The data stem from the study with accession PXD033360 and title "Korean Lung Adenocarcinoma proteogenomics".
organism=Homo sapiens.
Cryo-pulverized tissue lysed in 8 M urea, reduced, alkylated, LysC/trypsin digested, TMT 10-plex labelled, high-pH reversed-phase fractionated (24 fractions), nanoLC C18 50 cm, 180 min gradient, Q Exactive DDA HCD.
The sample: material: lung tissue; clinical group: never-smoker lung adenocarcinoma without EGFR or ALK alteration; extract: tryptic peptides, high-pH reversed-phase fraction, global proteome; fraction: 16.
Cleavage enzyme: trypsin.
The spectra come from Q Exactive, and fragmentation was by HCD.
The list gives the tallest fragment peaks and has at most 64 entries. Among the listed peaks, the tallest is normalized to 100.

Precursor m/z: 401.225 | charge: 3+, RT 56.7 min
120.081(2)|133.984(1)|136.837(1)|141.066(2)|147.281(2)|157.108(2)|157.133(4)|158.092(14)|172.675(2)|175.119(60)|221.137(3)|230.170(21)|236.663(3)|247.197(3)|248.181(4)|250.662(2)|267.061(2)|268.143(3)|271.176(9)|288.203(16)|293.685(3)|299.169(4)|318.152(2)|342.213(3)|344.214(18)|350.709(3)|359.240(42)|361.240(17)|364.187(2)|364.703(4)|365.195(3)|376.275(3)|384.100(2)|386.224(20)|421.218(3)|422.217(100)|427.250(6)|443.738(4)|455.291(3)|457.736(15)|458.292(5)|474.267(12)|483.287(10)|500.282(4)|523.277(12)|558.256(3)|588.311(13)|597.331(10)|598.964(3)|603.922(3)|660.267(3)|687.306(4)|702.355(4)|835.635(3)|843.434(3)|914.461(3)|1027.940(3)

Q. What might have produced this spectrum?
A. {"[+229.1629]-EPC[+57.0215]NLALR": "firm"}

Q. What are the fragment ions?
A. 175.119 -> y(1); 359.240 -> y(3); 230.170 -> intact tag; 288.203 -> y(2); 158.092 -> y(1)-17; 271.176 -> y(2)-17; 914.461 -> b(6); 342.213 -> y(3)-17; 236.663 -> y(4)(2+); 293.685 -> y(5)(2+); 157.108 -> y(1)-18

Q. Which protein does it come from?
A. Tyrosine-protein kinase TXK (TXK, P42681), residues 97 to 104.

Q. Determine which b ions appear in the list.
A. b6.

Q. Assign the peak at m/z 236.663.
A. m/z 236.663 is y(4)(2+): the last 4 residues (LALR), charge 2+.

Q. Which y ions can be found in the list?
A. y1, y2, y3, y4 and y5.